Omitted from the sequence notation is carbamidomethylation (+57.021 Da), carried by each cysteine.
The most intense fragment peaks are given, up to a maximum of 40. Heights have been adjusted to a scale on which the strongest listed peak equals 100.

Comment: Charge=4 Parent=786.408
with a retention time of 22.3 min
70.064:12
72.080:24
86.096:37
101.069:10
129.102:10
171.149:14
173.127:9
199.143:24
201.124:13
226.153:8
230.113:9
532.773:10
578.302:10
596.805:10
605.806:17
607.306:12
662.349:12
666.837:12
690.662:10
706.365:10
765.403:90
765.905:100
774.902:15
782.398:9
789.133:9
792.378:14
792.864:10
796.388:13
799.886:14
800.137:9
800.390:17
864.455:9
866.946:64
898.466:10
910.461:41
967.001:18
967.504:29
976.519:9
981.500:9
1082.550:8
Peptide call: EAPKPFPDVTQLSPSPDVTSGKPFLTSSGR (prob. 0.60)
Measured neutral mass: 3141.603 Da
Fragment assignments: 70.064 is Imm-P | 72.080 is Imm-V | 86.096 is Imm-L/I | 101.069 is Imm-Q | 173.127 is internal-VT-CO | 201.124 is internal-VT | 226.153 is internal-PK | 230.113 is internal-TQ | 532.773 is b10-H2O^2 | 578.302 is y17^3 | 596.805 is b11-H2O^2 | 605.806 is b11^2 | 607.306 is y18^3 | 662.349 is b12^2 | 765.905 is y15-H2O^2 | 774.902 is y15^2 | 864.455 is y8 | 866.946 is y17^2 | 910.461 is y18^2 | 967.001 is y19^2 | 967.504 is y19^2 M+1 | 981.500 is b9 | 1082.550 is b10

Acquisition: The sample under study is from Equus caballus. Colloid-centrifuged sperm washed in PBS, lysed in urea/thiourea/C7Bz0 buffer, reduced with DTT, alkylated with IAA, trypsin digested; Agilent 1290 UHPLC on AdvanceBio Peptide Mapping column, Agilent 6550 Q-TOF, positive ESI, auto MS/MS. The sample: material: spermatozoa; method: UHPLC-Q-TOF MS/MS, positive mode. Proteolytic enzyme: trypsin. Fragmentation mode: CID.